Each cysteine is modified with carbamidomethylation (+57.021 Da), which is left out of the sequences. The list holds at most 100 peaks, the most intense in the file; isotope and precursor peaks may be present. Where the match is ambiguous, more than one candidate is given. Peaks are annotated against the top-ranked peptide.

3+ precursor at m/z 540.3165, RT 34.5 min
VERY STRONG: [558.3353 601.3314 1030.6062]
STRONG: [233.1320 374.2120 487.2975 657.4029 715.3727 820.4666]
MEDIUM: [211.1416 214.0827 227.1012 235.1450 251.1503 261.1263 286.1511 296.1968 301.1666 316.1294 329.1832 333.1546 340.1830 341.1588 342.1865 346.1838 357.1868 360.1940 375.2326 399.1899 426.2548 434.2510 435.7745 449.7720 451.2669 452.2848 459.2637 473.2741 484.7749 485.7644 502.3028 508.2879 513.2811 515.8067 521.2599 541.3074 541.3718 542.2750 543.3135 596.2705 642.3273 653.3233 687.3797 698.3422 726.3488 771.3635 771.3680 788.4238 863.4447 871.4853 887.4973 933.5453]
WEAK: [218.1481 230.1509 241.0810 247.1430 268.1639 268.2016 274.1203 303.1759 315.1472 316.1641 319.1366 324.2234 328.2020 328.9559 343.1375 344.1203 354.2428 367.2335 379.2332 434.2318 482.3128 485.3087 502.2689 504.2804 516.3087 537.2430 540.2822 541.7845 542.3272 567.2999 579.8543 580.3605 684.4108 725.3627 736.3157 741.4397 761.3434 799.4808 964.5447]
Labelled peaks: [(303.1759, "y2 +QR"), (374.2120, "y3 +A"), (487.2975, "y4 +L"), (558.3353, "y5 +A"), (657.4029, "y6 +V"), (820.4666, "y7 +Y"), (933.5453, "y8 +L"), (1030.6062, "y9 +P"), (515.8067, "y9 2+"), (579.8543, "y10 2+ +K"), (261.1263, "b2 +M(ox)I"), (360.1940, "b3 +V"), (799.4808, "b7"), (286.1511, "y2-NH3"), (357.1868, "y3-NH3"), (296.1968, "b3-CH4SO"), (342.1865, "b3-H2O"), (233.1320, "a2"), (211.1416, "int(PL)"), (230.1509, "int(TK)"), (473.2741, "int(PLYV)"), (502.3028, "int(KPLY)"), (516.3087, "y9 2+ isotope"), (580.3605, "y10 2+ isotope")]
Candidate: M(ox)IVTKPLYVALAQR, 0.99
Error: +0.0 ppm; Matched intensity: 45%; Bonds covered: 11 of 13; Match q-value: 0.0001; Neutral mass: 1617.928 Da; Order not shown by the fragments: M1-I2, Q13-R14

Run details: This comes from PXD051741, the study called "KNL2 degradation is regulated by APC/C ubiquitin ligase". The biological source of the sample is Arabidopsis thaliana. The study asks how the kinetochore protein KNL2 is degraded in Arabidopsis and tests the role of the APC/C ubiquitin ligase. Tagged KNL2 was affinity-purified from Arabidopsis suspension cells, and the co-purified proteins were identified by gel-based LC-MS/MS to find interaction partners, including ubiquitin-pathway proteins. Sample details: extract: IgG bead affinity purification, in-gel tryptic digest. Proteolytic enzyme: trypsin. Measurements were performed with maXis as the instrument.